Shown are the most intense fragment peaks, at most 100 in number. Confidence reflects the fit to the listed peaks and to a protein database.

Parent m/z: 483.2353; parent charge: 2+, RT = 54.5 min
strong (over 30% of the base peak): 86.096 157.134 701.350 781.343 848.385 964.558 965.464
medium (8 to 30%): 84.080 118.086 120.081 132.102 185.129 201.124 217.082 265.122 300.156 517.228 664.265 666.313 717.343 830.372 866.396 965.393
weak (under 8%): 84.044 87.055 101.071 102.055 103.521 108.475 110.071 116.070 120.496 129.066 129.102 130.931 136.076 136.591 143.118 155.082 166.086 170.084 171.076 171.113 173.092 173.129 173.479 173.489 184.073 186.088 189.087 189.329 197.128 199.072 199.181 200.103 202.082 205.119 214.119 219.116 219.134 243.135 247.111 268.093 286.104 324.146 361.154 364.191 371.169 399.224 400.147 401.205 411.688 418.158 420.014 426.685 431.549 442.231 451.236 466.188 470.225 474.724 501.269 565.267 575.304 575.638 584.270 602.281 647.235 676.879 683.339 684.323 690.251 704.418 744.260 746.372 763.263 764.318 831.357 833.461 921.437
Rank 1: ALDTSNVM[Oxidation]V
ID confidence: almost certain
Error: +2.6 ppm
Share of listed intensity explained: 63%
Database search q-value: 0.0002
Protein: Inverted formin-2 (INF2, Q27J81)
Residues: 131-139
Taxon: Homo sapiens
Residues the ladder does not order: A1-L2, S5-N6
Labelled peaks: imm L/I at 86.10 | imm N at 87.06 | y1 at 118.09 | a2 at 157.13 | int. TS-H2O at 171.08 | int. SN-H2O at 184.07 | b2 at 185.13 | int. TS at 189.09 | int. DT-H2O at 199.07 | y2-CH4SO at 201.12 | int. SN at 202.08 | int. NV at 214.12 | int. DT at 217.08 | y2-H2O at 247.11 | y2 at 265.12 | b3 at 300.16 | int. NVM[Oxidation] at 361.15 | y3 at 364.19 | b4 at 401.21 | int. DTSN at 418.16 | parent-CH4SO 2+ at 451.24 | b5-H2O at 470.23 | parent-NH3 2+ at 474.72 | y5-CH4SO at 501.27 | y5 at 565.27 | b6-H2O at 584.27 | b6 at 602.28 | y6 at 666.31 | b7-H2O at 683.34 | b7-NH3 at 684.32 | b7 at 701.35 | y7-CH4SO at 717.34 | y7-NH3 at 764.32 | y7 at 781.34 | b8-H2O at 830.37 | b8-NH3 at 831.36 | b8 at 848.39 | parent at 965.46

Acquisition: The sample was prepared from Homo sapiens. Sample details: run type: fraction series; strain: SK-N-MC expressing HLA-A*02:01; material: cells; health: Ewing sarcoma; treatment: untreated; extract: HLA class I peptides (bb7.2 immunoprecipitation); fraction: 4. Protease digestion: not performed. MS used: Orbitrap Fusion.